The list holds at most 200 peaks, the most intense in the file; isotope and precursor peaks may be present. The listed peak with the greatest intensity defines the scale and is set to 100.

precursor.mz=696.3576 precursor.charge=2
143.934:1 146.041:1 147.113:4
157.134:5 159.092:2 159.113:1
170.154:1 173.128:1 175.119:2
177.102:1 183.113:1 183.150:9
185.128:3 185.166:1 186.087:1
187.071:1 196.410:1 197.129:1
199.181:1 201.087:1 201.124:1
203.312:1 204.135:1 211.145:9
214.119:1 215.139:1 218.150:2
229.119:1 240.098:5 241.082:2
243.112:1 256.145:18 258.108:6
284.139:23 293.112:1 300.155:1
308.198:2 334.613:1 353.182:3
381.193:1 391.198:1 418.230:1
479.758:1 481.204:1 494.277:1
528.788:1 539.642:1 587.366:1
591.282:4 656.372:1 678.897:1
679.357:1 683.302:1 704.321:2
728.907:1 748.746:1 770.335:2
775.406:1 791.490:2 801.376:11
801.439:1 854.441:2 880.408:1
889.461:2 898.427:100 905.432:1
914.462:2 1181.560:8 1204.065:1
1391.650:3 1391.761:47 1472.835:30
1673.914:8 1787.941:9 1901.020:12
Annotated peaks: 147.113 (y1), 159.092 (immonium W), 183.150 (a2), 201.087 (internal-EA), 201.124 (y2-NH3), 211.145 (b2), 218.150 (y2), 256.145 (internal-PW-CO), 284.139 (internal-PW), 308.198 (b3), 381.193 (internal-PWP), 418.230 (y4), 481.204 (internal-PPGND), 494.277 (b4), 591.282 (y11++), 704.321 (y7), 801.376 (y8), 898.427 (y9), 1181.560 (y11)
Hits: {"PLPWPPGNDEAAK": "90%"}
Modifications: none
Molecular formula: C64H94N16O19
Calculated monoisotopic mass: 1390.6881 Da
Explained intensity: 53%
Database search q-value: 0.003
Protein: Protein PRRC2A (Prrc2a, Q7TSC1)
Protein positions: 866-878
Protein's organism: Mus musculus
Neutral mass: 1390.701 Da

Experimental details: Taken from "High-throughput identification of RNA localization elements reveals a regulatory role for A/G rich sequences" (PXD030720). Species of origin: Mus musculus. Desthiobiotinylated in vitro transcribed RNA probes on streptavidin beads incubated with differentiated CAD or N2a cell lysate; eluates TCA-precipitated, microwave-assisted trypsin digestion; nanoAcquity UPLC with Q Exactive, HCD; MaxQuant label-free. Sample conditions: material: RNA pull-down eluate from differentiated neuronal cell lysate; extract: desthiobiotinylated RNA affinity purification. Enzymatic digestion was performed using trypsin. Acquisition was done on Q Exactive HF. Fragments with a clear isotope pattern were recalculated as singly charged ions.